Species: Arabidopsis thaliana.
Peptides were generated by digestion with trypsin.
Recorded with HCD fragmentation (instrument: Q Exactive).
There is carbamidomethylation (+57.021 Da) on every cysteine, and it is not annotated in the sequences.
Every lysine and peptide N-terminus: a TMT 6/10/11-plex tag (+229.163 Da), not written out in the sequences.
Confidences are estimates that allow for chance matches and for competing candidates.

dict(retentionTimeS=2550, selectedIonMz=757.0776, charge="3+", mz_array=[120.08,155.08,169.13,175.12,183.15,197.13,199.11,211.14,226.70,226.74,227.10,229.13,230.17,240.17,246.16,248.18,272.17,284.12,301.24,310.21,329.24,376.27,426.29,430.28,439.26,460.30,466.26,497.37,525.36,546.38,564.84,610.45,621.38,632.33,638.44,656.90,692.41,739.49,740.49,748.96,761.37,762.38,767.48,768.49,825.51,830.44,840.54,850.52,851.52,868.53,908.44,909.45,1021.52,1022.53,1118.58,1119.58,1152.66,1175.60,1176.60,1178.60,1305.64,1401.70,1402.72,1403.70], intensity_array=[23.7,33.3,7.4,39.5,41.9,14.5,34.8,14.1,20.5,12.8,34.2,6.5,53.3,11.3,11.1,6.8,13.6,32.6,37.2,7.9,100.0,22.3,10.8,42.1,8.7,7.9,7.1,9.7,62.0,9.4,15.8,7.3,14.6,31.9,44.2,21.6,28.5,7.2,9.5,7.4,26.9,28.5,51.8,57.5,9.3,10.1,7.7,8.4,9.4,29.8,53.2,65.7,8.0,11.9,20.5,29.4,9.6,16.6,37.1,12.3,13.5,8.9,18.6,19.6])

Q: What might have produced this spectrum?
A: VPVLETPEGPIFESN[Deamidated]AIAR [98%]

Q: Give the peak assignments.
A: b1 (329.24), b3 (525.36), whole tag (230.17), y8 (908.44), b5 (767.48), b4 (638.44), y4 (430.28), internal PI-28 (183.15), y1 (175.12), a1 (301.24), internal TP (199.11), internal PE (227.10), internal GP (155.08), internal PEG (284.12), y6 (632.33), b6 (868.53), y7 (761.37), imm F (120.08), y10 (1118.58), y11 (1175.60), internal PV (197.13), internal PI (211.14), y2 (246.16), b2 (426.29), a3 (497.37), y13 (1401.70), internal PVLE (439.26), b6-18 (850.52), y9 (1021.52), internal PVL (310.21), a6 (840.54), internal PV-28 (169.13), a4 (610.45), a5 (739.49), y2-17 (229.13)